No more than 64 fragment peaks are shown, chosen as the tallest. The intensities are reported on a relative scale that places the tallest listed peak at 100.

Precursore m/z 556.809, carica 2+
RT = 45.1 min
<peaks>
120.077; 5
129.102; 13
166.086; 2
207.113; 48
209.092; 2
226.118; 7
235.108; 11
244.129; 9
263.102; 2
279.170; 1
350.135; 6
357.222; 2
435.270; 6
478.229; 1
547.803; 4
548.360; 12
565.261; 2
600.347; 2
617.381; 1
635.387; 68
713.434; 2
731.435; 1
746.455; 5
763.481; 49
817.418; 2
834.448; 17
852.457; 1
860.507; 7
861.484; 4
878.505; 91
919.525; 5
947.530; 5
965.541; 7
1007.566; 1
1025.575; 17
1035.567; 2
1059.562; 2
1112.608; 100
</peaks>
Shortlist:
1. SFDKSIRIF (99%)
Modified residues: none
Chemical formula: C52H81N13O14
Explained intensity: 89%
Cleavages seen: 8 of 8
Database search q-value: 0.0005
Protein's organism: Homo sapiens
Residues the ladder does not order: none
Peak labels: prec+ at 1112.608 | y7+ at 878.505 | y5+ at 635.387 | y6+ at 763.481 | a2+ at 207.113 | b7+ at 834.448 | y8+ at 1025.575 | y4+ at 548.360 | b2+ at 235.108 | DK internal at 244.129 | y3+ at 435.270 | b3+ at 350.135 | b8+ at 947.530 | y6-NH3+ at 746.455 | y7-NH3+ at 861.484 | prec-H2O++ at 547.803 | FD internal at 263.102 | b7-NH3+ at 817.418 | b5+ at 565.261 | SIR internal at 357.222 | y1+ at 166.086 | y5-H2O+ at 617.381 | y8-H2O+ at 1007.566 | b4+ at 478.229 | y2+ at 279.170

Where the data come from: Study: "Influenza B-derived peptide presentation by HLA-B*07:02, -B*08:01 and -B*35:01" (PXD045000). The sample under study is from Homo sapiens. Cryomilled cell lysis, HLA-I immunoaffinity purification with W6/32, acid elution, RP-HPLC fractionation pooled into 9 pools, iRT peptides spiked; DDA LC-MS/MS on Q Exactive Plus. Sample conditions: strain: C1R.B*07:02; material: B-lymphoblastoid cells; genotype: transfected with HLA-B*07:02; treatment: uninfected; extract: HLA class I peptides immunopurified with W6/32 antibody; fraction: pool 3. A protease was not used on the sample before the peptides were measured.